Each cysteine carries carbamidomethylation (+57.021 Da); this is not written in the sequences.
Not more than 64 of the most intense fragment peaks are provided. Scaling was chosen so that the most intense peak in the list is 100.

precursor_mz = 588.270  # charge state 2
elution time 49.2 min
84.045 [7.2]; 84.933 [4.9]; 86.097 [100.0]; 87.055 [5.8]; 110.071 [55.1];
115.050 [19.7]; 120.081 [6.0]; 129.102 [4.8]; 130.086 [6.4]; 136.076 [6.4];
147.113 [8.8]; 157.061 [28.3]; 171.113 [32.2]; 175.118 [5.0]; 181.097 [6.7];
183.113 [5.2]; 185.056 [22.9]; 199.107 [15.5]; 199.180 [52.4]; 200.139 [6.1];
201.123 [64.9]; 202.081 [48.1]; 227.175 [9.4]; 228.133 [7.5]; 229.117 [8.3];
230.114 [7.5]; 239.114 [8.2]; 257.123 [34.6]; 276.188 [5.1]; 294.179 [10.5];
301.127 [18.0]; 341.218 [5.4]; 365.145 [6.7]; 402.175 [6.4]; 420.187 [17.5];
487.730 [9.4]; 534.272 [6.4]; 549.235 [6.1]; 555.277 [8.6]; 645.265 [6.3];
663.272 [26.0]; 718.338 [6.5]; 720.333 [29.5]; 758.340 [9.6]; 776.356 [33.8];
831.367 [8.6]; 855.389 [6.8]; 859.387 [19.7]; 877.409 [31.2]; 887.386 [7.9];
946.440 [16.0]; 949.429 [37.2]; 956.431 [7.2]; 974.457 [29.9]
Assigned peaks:
imm. E-H2O 84.045
imm. L/I 86.097
imm. N 87.055
imm. H 110.071
imm. Y 136.076
internal PT-CO 171.113
internal PT-H2O 181.097
b2-NH3 185.056
internal PT 199.107
internal LN-CO 200.139
b2 202.081
internal LN 228.133
y2-H2O 239.114
y2 257.123
internal YH 301.127
y3-H2O 402.175
y3 420.187
y8(2+) 487.730
y4 549.235
internal PTLNE 555.277
y5-H2O 645.265
y5 663.272
internal PTLNEY 718.338
y6-H2O 758.340
y6 776.356
y7-H2O 859.387
y7 877.409
y8 974.457
What it could be:
1. SNPTLNEYHT [very high, 99%]
Theoretical neutral mass: 1174.5255 Da
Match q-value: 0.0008
Measured neutral mass: 1174.525 Da
Peptide ends: one end was not made by the enzyme
Stretches of unproven order: S1-N2, H9-T10

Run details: For digestion, trypsin was used. The instrument was Q Exactive Plus.